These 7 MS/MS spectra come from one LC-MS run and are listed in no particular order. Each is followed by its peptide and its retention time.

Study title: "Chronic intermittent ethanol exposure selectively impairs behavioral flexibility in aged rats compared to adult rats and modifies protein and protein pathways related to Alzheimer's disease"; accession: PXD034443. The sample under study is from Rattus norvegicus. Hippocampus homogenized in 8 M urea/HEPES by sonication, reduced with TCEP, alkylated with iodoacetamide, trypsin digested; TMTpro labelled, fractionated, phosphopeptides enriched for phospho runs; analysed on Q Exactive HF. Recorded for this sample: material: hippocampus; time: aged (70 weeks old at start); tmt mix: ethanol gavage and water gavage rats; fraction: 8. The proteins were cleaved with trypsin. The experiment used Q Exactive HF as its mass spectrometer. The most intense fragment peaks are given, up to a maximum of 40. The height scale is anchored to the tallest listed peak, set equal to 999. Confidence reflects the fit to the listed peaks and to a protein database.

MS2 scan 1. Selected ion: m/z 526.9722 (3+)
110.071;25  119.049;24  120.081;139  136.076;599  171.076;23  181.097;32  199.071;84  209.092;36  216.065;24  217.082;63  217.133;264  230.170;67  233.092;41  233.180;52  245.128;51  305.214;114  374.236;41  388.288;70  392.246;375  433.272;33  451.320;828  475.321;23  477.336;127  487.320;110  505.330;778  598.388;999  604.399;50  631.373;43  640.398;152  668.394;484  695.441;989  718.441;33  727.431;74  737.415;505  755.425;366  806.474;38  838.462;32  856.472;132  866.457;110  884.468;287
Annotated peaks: 451.32 = y1 +K[TMTpro], 598.39 = y2 +F, 695.44 = y3 +P, 392.25 = b1 +[TMTpro]-S, 505.33 = b2 +L, 668.39 = b3 +Y, 755.43 = b4 +S, 884.47 = b5 +E, 806.47 = y4-H2O, 487.32 = b2-H2O, 737.42 = b4-H2O, 866.46 = b5-H2O, 477.34 = a2, 640.40 = a3, 727.43 = a4, 856.47 = a5, 199.07 = SE-H2O internal, 217.08 = SE internal, 217.13 = PF-CO internal, 245.13 = PF internal, 120.08 = imm F, 136.08 = imm Y, 305.21 = whole tag
Peptide: [TMTpro]-SLYSEPFK[TMTpro]
Estimated confidence: 99%
Eluted at 64.1 min

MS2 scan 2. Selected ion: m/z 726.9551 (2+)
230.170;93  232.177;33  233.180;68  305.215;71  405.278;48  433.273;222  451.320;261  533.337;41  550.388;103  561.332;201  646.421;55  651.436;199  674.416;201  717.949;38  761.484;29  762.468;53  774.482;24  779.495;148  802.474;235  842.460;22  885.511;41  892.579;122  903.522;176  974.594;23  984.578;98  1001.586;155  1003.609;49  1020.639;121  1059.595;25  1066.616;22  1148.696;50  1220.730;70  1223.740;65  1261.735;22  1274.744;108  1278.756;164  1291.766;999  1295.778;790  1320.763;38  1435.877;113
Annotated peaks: 451.32 = y1 +K[TMTpro], 550.39 = y2 +V, 651.44 = y3 +T, 779.50 = y4 +Q, 892.58 = y5 +L, 1020.64 = y6 +Q, 433.27 = b1 +[TMTpro]-Q, 561.33 = b2 +Q, 674.42 = b3 +L, 802.47 = b4 +Q, 903.52 = b5 +T, 761.48 = y4-H2O, 762.47 = y4-NH3, 1003.61 = y6-NH3, 885.51 = b5-H2O, 984.58 = b6-H2O, 405.28 = a1, 533.34 = a2, 646.42 = a3, 774.48 = a4, 717.95 = parent-H2O++, 305.22 = whole tag
Peptide: [TMTpro]-QQLQTVK[TMTpro]
Estimated confidence: 99%
Eluted at 40.2 min

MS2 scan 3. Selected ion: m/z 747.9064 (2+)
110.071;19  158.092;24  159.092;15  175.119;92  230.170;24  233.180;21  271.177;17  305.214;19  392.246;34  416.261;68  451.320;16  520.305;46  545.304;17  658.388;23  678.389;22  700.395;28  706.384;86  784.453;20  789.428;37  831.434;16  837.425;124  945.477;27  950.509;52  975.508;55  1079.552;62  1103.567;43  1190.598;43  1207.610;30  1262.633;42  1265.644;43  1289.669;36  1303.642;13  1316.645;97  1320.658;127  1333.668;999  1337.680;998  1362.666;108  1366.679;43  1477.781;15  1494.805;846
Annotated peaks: 175.12 = y1 +R, 416.26 = y3 +QL, 545.30 = y4 +E, 658.39 = y5 +L, 789.43 = y6 +M, 975.51 = y7 +W, 1103.57 = y8 +Q, 392.25 = b1 +[TMTpro]-S, 520.31 = b2 +Q, 706.38 = b3 +W, 837.43 = b4 +M, 950.51 = b5 +L, 1079.55 = b6 +E, 1207.61 = b7 +Q, 158.09 = y1-NH3, 271.18 = y2-NH3, 678.39 = a3, 1494.81 = parent, 159.09 = imm W, 305.21 = whole tag
Peptide: [TMTpro]-SQWMLEQLR
Estimated confidence: 99%
Eluted at 71.3 min

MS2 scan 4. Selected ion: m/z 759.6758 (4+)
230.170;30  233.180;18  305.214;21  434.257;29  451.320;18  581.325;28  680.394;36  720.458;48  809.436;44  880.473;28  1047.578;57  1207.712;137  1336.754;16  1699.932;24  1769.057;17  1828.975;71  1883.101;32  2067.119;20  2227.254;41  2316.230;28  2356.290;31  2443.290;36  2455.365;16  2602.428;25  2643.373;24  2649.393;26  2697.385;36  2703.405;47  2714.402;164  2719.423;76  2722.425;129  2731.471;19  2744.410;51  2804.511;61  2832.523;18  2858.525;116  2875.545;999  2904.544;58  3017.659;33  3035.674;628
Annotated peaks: 451.32 = y1 +K[TMTpro], 720.46 = y4 +PTA, 1207.71 = y8, 1336.75 = y9 +E, 1769.06 = y10 +K[TMTpro], 1883.10 = y11 +N, 2227.25 = y14 +AC[Carbamidomethyl]L, 2356.29 = y15 +E, 2455.37 = y16 +V, 2602.43 = y17 +F, 434.26 = b1 +[TMTpro]-E, 581.33 = b2 +F, 680.39 = b3 +V, 809.44 = b4 +E, 880.47 = b5 +A, 1699.93 = b9, 1828.98 = b10 +E, 2316.23 = b14, 3035.67 = parent, 305.21 = whole tag
Peptide: [TMTpro]-EFVEAC[Carbamidomethyl]LNK[TMTpro]EPSFRPTAK[TMTpro]
Estimated confidence: 99%
Eluted at 61.2 min

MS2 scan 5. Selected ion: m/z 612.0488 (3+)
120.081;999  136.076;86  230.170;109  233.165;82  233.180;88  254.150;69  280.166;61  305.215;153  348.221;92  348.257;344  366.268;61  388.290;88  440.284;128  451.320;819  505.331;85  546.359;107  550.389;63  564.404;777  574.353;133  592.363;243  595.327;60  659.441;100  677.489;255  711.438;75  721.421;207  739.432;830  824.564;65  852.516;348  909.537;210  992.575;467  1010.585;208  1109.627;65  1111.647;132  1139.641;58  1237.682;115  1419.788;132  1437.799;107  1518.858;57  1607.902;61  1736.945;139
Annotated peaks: 451.32 = y1 +K[TMTpro], 564.40 = y2 +L, 677.49 = y3 +I, 824.56 = y4 +F, 505.33 = b2 +[TMTpro]-SL, 592.36 = b3 +S, 739.43 = b4 +F, 852.52 = b5 +L, 909.54 = b6 +G, 1010.59 = b7 +T, 574.35 = b3-H2O, 721.42 = b4-H2O, 992.58 = b7-H2O, 1139.64 = b8-H2O, 711.44 = a4, 120.08 = imm F, 305.22 = whole tag
Peptide: [TMTpro]-SLSFLGTFILK[TMTpro]
Estimated confidence: 99%
Eluted at 101.4 min

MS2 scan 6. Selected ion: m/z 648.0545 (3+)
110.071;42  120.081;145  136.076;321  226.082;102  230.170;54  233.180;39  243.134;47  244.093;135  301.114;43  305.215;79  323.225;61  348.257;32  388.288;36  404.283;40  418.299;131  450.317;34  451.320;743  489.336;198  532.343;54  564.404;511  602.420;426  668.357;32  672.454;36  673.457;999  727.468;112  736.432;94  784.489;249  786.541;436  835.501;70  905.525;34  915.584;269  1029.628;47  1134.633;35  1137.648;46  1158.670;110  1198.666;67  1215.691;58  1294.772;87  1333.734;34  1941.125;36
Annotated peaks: 451.32 = y1 +K[TMTpro], 564.40 = y2 +I, 727.47 = y3 +Y, 784.49 = y4 +G, 418.30 = b1 +[TMTpro]-L, 489.34 = b2 +A, 602.42 = b3 +L, 673.46 = b4 +A, 786.54 = b5 +L, 915.58 = b6 +E, 1029.63 = b7 +N, 1158.67 = b8 +E, 1215.69 = b9 +G, 1198.67 = b9-NH3, 226.08 = EN-H2O internal, 243.13 = LE internal, 244.09 = EN internal, 301.11 = NEG internal, 136.08 = imm Y, 305.22 = whole tag
Peptide: [TMTpro]-LALALENEGYIK[TMTpro]
Estimated confidence: 99%
Eluted at 85.4 min

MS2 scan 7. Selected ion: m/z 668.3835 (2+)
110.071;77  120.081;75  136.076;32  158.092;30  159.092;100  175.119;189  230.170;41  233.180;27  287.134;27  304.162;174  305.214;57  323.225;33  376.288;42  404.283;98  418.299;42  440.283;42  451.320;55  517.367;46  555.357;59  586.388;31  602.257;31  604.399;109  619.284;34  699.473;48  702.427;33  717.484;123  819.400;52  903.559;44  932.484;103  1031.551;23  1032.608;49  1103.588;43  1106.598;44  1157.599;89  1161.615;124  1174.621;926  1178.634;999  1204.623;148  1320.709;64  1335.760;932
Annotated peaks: 175.12 = y1 +R, 304.16 = y2 +E, 619.28 = y4 +WE, 819.40 = y6 +SI, 932.48 = y7 +L, 404.28 = b1 +[TMTpro]-V, 517.37 = b2 +L, 604.40 = b3 +S, 717.48 = b4 +I, 903.56 = b5 +W, 1032.61 = b6 +E, 158.09 = y1-NH3, 287.13 = y2-NH3, 602.26 = y4-NH3, 586.39 = b3-H2O, 699.47 = b4-H2O, 376.29 = a1, 1335.76 = parent, 159.09 = imm W, 305.21 = whole tag
Peptide: [TMTpro]-VLSIWEER
Estimated confidence: 99%
Eluted at 77.0 min